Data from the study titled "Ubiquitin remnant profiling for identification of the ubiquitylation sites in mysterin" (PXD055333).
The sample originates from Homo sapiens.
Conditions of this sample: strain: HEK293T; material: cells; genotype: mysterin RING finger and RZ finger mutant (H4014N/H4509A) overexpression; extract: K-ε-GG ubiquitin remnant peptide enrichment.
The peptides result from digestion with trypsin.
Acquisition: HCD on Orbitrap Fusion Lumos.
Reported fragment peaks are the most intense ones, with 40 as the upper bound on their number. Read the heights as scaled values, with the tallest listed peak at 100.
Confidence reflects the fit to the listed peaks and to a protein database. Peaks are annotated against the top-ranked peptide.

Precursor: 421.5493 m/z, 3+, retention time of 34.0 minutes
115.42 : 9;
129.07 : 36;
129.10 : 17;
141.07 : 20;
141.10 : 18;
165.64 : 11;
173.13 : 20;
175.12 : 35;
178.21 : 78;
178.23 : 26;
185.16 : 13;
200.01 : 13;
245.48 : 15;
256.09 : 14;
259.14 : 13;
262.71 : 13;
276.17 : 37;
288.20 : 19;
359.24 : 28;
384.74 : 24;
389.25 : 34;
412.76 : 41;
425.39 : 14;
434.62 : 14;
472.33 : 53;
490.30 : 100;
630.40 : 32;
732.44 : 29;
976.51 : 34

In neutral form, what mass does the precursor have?
It comes to 1261.626 Da, via (m/z − 1.00728) × 3.

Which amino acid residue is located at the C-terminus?
It is arginine (R).

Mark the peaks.
b2 (129.07), y1 (175.12), y2-NH3 (259.14), y2 (276.17), y3 (389.25), y4 (490.30), y5 (732.44), y7 (976.51)

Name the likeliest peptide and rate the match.
GAGTDEK[GG]TLTR
Chance of being right: 0.99